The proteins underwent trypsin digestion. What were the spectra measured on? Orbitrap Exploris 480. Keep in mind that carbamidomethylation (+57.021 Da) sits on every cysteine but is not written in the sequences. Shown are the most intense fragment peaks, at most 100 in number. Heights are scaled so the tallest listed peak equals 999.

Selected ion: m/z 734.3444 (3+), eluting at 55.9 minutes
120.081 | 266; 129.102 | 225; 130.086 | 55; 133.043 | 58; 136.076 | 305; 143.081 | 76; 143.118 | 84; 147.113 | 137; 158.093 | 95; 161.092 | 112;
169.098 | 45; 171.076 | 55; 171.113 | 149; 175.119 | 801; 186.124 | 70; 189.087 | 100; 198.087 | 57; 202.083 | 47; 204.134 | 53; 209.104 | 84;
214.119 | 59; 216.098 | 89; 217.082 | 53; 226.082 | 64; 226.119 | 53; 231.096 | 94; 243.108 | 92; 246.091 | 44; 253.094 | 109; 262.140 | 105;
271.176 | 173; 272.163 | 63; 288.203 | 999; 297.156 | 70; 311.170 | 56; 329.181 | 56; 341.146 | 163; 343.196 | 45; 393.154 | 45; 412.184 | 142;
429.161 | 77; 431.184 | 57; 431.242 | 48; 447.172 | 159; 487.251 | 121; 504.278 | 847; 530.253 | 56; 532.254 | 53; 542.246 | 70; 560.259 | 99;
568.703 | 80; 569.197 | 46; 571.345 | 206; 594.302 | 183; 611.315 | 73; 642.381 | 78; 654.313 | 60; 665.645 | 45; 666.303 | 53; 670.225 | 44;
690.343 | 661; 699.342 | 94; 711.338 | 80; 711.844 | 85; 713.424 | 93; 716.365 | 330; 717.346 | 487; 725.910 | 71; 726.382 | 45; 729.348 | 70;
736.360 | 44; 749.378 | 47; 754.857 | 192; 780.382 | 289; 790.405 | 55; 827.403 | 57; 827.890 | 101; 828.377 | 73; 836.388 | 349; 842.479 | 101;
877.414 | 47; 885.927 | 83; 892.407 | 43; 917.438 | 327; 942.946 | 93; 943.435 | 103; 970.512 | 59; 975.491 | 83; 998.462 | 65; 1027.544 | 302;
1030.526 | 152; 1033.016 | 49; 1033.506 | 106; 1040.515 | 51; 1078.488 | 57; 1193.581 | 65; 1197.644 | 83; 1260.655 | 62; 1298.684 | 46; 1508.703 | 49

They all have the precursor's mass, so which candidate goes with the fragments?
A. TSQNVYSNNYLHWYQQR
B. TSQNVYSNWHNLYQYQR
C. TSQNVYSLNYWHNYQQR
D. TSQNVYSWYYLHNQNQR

Choice A, TSQNVYSNNYLHWYQQR. Matched b and y ions: 17 for A, 13 for B, 12 for C and 10 for D.

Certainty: secure, 99%
Labelled peaks: y1 +R (175.12); y3 +QQ (431.24); y4 +Y (594.30); y5 +W (780.38); y6 +H (917.44); y7 +L (1030.53); y8 +Y (1193.58); y9 2+ +N (654.31); y11 +SN (1508.70); y11 2+ (754.86); y12 2+ +Y (836.39); y13 2+ +V (885.93); y14 2+ +N (942.95); b2 +TS (189.09); b4 +QN (431.18); b5 +V (530.25); b12 2+ (711.34); y1-NH3 (158.09); y13-NH3 2+ (877.41); y15-NH3 2+ (998.46); b2-H2O (171.08); a2 (161.09); immonium Y (136.08); b12 2+ M+1 (711.84)
Probable co-eluting peptide: VATGLGQEAAPLVDK (2+), giving y1 (147.11); b2 (171.11); y2 (262.14); b3 (272.16); b4 (329.18); y5 (571.35); y6 (642.38); y7 (713.42); y10 (1027.54); y12 (1197.64)